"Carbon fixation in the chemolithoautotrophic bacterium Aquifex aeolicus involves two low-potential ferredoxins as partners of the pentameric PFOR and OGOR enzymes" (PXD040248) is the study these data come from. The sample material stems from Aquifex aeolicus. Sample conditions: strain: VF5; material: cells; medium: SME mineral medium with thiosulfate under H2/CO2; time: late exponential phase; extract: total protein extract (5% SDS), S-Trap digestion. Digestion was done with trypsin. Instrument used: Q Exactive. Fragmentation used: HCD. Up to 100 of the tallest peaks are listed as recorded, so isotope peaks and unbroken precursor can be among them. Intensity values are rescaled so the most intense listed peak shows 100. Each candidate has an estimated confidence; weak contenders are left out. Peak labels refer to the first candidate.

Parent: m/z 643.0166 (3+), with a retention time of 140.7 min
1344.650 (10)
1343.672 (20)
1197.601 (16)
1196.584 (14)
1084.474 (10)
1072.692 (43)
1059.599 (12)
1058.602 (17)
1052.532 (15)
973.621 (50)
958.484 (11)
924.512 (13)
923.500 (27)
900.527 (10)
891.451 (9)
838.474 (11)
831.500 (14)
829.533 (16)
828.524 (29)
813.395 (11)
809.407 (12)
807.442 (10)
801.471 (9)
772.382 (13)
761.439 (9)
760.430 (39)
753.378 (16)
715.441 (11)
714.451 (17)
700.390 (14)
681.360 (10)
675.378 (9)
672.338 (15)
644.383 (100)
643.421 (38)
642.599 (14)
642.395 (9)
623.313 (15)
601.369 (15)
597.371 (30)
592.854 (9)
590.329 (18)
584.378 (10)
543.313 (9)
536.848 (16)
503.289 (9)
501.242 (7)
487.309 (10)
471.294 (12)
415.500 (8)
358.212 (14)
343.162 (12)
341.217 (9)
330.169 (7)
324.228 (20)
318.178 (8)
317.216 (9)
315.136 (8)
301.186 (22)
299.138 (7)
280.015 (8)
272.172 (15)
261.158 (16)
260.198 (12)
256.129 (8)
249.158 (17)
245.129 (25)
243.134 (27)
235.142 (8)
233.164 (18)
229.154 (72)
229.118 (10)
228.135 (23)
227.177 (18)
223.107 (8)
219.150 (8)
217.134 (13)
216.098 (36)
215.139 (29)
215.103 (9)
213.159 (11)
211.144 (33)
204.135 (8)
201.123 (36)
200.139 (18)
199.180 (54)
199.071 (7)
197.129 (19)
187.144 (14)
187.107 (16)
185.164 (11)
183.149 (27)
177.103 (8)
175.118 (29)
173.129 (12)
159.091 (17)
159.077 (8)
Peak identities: y3++ (187.144); a2+ (217.134); b2+ (245.129); y2+ (260.198); b3+ (358.212); b4+ (471.294); b5+ (584.378); y5+ (597.371); y11++ (672.338); y6+ (760.430); y6+ 13C (761.439); y7+ (923.500); y7+ 13C (924.512); y8+ (1052.532); y10+ (1196.584); y11+ (1343.672)
Possible peptides:
1) FPLILFGSEYYSHLLK (confidence 99%)
Modifications: none; Molecular formula: C96H139N19O23; Matched intensity: 17%; Source protein: Cytokinin riboside 5'-monophosphate phosphoribohydrolase (aq_1884, O67726); Residues: 166-181; Taxon: Aquifex aeolicus; Observed mass: 1926.028 Da; Residues whose order the peaks leave open: F1-P2, G7-S8, S12-H13, L15-K16